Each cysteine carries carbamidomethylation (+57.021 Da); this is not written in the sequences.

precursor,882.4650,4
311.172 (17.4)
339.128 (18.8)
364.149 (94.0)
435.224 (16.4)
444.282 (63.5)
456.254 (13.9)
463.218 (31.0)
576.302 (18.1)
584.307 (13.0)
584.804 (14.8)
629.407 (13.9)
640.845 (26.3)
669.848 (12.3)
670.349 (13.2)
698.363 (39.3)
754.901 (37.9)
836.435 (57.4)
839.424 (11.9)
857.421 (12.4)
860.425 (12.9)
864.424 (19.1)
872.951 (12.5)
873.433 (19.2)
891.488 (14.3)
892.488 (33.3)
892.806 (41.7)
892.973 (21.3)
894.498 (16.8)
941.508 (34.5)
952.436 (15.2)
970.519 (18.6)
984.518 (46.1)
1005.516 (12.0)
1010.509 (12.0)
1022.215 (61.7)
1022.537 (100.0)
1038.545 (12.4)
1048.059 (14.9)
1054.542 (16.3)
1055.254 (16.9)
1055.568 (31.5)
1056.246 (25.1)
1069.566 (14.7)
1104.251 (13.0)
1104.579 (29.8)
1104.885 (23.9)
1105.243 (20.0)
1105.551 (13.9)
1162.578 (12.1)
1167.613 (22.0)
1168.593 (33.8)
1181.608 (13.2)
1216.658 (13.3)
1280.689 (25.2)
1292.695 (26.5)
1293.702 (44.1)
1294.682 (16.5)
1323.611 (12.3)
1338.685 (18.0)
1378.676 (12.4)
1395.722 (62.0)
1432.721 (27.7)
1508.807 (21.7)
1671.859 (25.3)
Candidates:
1. TDFVLEFPRPVMPNVIYIGGINCHQGKPLSK 99%
Calculated monoisotopic mass: 3525.8265 Da
Precursor error: +1.2 ppm
Explained intensity: 60%
Backbone bonds with an ion: 18 of 30
Neutral mass: 3525.831 Da
Ions assigned:
311.172 (17.4) internal PNV
339.128 (18.8) unknown
364.149 (94.0) b3
435.224 (16.4) a4
444.282 (63.5) y4
456.254 (13.9) unknown
463.218 (31.0) b4
576.302 (18.1) b5
584.307 (13.0) unknown
584.804 (14.8) y10(2+)
629.407 (13.9) y6
640.845 (26.3) unknown
669.848 (12.3) y12(2+)
670.349 (13.2) y12(2+)+i
698.363 (39.3) y13(2+)
754.901 (37.9) y14(2+)
836.435 (57.4) y15(2+)
839.424 (11.9) unknown
857.421 (12.4) unknown
860.425 (12.9) unknown
864.424 (19.1) unknown
872.951 (12.5) unknown
873.433 (19.2) unknown
891.488 (14.3) unknown
892.488 (33.3) y24(3+)
892.806 (41.7) unknown
892.973 (21.3) y16(2+)
894.498 (16.8) y8
941.508 (34.5) y25(3+)
952.436 (15.2) unknown
970.519 (18.6) unknown
984.518 (46.1) y26(3+)
1005.516 (12.0) unknown
1010.509 (12.0) unknown
1022.215 (61.7) y27(3+)
1022.537 (100.0) unknown
1038.545 (12.4) unknown
1048.059 (14.9) y19(2+)
1054.542 (16.3) y9
1055.254 (16.9) y28(3+)
1055.568 (31.5) unknown
1056.246 (25.1) unknown
1069.566 (14.7) unknown
1104.251 (13.0) y29(3+)
1104.579 (29.8) y20-H2O(2+)
1104.885 (23.9) unknown
1105.243 (20.0) unknown
1105.551 (13.9) b9
1162.578 (12.1) unknown
1167.613 (22.0) unknown
1168.593 (33.8) y10
1181.608 (13.2) unknown
1216.658 (13.3) unknown
1280.689 (25.2) y23-H2O(2+)
1292.695 (26.5) unknown
1293.702 (44.1) unknown
1294.682 (16.5) unknown
1323.611 (12.3) unknown
1338.685 (18.0) y12
1378.676 (12.4) y13-NH3
1395.722 (62.0) y13
1432.721 (27.7) b12
1508.807 (21.7) y14
1671.859 (25.3) y15

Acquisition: The sample is from Mus musculus. Conditions of this sample: strain: C57BL/6; material: jejunum enterocytes. Proteolytic enzyme: trypsin. Ions fragmented via HCD.